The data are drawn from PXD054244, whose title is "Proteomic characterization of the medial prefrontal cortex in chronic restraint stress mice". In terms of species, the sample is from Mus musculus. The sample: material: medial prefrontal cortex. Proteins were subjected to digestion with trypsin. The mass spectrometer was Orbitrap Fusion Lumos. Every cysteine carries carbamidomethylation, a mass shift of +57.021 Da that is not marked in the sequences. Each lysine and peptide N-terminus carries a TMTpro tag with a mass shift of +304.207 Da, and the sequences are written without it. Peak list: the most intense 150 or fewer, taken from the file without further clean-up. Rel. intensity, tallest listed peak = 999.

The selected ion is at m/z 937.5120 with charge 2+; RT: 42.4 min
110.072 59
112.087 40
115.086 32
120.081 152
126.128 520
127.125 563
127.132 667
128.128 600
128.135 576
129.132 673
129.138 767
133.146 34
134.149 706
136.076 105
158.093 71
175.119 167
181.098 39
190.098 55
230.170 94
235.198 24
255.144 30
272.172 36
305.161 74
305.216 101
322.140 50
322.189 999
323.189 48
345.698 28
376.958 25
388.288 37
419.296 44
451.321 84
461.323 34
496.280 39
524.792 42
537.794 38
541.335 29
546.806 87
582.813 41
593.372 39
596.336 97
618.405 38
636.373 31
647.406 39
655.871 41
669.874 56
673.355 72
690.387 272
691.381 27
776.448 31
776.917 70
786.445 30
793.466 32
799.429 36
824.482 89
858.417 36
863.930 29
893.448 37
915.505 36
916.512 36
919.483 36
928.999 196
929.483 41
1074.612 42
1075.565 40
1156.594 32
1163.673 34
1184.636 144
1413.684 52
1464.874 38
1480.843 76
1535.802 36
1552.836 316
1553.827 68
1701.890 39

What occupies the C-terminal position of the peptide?
R, arginine.

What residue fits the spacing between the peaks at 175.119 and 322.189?
Between the peaks lies a gap of 147.070, matching phenylalanine (F), for which the residue mass is 147.068.

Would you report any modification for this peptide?
No modification to report.

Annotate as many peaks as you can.
* 112.087 = imm. R-17
* 120.081 = imm. F
* 126.128 = reporter ion
* 127.125 = reporter ion
* 127.132 = reporter ion
* 128.128 = reporter ion
* 128.135 = reporter ion
* 129.132 = reporter ion
* 129.138 = reporter ion
* 133.146 = reporter ion
* 134.149 = reporter ion
* 158.093 = y1-17
* 175.119 = y1
* 305.161 = y2-17
* 305.216 = tag ion
* 322.189 = y2
* 323.189 = y2 M+1
* 461.323 = b1
* 496.280 = b7^2
* 537.794 = b8-18^2
* 546.806 = b8^2
* 596.336 = b9^2
* 669.874 = b10^2
* 673.355 = b4-17
* 690.387 = b4
* 776.917 = b12^2
* 786.445 = b5-17
* 928.999 = p-17^2
* 1075.565 = b8-17
* 1184.636 = y10
* 1535.802 = b12-17
* 1552.836 = b12
* 1553.827 = b12 M+1

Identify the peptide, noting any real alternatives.
1. RGGDLSTTVFVDFR - near certain, 99%

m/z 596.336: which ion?
m/z 596.336, ion b9^2, the first 9 residues (RGGDLSTTV), charge 2+.